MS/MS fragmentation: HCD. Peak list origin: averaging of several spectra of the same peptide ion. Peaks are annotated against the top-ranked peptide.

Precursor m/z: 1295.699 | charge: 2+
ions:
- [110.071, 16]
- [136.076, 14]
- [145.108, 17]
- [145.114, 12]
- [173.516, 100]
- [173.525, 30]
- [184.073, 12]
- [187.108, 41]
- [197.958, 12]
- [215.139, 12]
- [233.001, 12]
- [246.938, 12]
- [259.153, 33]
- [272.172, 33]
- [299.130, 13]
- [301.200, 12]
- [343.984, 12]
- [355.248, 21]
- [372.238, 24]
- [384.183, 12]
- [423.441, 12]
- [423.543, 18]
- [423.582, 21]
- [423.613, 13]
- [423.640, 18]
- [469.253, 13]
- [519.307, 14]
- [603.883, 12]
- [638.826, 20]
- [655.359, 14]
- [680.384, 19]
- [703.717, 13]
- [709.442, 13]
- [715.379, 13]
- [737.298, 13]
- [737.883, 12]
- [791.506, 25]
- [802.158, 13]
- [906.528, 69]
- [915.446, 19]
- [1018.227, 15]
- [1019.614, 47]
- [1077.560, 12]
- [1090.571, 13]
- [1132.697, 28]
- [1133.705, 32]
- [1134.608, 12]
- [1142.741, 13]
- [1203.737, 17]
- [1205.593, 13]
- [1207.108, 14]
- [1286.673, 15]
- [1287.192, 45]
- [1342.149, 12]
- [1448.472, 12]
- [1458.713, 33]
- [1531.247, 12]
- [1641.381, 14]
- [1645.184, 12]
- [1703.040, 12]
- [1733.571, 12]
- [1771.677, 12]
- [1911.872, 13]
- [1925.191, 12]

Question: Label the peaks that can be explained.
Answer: {"906.528": "b5", "1019.614": "b6", "1287.192": "precursor-17^2", "272.172": "y2", "259.153": "b1", "1458.713": "y12", "1133.705": "b7 M+1", "1132.697": "b7", "791.506": "b4", "372.238": "b2", "915.446": "y7", "1203.737": "b8", "145.108": "cleaved tag", "519.307": "b3", "709.442": "b10^2"}

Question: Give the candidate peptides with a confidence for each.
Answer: (itraq4)-NIFK(itraq4)DLLATLEEC(cam)NQQIPR 99%

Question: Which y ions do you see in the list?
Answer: y2, y7 and y12.

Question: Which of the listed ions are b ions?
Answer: b1, b2, b3, b4, b5, b6, b7, b8 and b10.